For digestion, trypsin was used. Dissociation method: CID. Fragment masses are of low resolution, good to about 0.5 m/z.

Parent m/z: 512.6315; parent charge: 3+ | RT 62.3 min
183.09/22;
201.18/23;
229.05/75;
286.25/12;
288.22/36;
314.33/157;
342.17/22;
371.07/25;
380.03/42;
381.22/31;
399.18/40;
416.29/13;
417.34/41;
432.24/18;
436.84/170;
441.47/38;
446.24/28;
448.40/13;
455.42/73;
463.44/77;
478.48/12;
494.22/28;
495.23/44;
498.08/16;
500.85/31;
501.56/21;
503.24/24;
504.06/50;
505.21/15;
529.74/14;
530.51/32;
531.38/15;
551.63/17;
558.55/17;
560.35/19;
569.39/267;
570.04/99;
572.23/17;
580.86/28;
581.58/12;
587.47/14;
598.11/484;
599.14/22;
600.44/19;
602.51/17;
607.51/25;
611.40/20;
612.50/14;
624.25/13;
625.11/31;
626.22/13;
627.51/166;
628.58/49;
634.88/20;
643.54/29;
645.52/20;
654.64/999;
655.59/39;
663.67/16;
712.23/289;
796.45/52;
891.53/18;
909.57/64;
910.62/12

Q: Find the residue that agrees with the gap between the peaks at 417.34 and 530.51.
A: For a gap of 113.17, the match is leucine or isoleucine (L/I), with residue mass 113.08.

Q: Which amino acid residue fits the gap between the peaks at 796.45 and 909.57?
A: A difference of 113.12 is observed; it matches leucine or isoleucine (L/I), residue mass 113.08.

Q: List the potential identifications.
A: IDLGPDGKLPLEIR - confident

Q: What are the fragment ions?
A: 654.64 = y12^2, 598.11 = y11^2, 712.23 = y13^2, 569.39 = y10^2, 436.84 = y12^3, 627.51 = y5, 314.33 = a3 or y5^2, 463.44 = y8^2, 229.05 = b2, 455.42 = b9^2, 909.57 = b9, 796.45 = b8, 504.06 = b10^2, 628.58 = y5 iso1, 417.34 = y3, 288.22 = y2, 530.51 = y4, 625.11 = b12^2, 201.18 = a2, 342.17 = b3, 531.38 = y4 iso1, 910.62 = b9 iso1

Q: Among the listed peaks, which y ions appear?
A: y2, y3, y4, y5, y8, y10, y11, y12 and y13.